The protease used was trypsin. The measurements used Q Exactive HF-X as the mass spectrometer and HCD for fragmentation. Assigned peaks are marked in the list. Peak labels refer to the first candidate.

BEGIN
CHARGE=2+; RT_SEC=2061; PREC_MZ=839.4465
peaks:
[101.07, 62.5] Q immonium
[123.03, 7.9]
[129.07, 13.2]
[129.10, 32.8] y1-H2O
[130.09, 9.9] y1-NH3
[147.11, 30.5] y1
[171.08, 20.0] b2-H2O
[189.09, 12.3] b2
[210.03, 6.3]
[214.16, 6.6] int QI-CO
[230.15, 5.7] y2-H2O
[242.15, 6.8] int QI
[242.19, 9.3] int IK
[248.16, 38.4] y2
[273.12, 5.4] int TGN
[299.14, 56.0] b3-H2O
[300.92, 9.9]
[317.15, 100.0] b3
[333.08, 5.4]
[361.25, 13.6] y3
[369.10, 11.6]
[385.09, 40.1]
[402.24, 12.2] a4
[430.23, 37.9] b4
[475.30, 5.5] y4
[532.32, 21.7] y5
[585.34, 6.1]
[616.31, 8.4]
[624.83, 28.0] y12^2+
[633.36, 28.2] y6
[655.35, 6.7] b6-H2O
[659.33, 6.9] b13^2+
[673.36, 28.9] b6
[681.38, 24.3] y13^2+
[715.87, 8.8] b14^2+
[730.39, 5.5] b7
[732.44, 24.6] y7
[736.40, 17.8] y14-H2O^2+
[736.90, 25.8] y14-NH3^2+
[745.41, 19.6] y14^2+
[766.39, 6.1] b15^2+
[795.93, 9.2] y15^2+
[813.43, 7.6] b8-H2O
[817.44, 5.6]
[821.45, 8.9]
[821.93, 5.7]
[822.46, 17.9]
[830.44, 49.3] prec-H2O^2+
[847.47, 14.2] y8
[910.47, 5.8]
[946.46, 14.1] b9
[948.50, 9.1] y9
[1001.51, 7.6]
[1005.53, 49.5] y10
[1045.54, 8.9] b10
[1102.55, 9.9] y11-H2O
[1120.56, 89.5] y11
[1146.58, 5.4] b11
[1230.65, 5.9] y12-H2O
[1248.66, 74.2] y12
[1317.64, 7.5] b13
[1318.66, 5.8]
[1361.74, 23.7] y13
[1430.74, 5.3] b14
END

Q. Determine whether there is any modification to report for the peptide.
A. Modifications to report: none.

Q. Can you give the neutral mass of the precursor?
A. 1676.878 Da, calculated as (m/z − 1.00728) × 2.

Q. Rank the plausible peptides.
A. STQIKDGTDVTGNLTK (prob. 99%)

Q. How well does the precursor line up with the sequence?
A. We calculate m/z 839.4363, so the error is +12.1 ppm.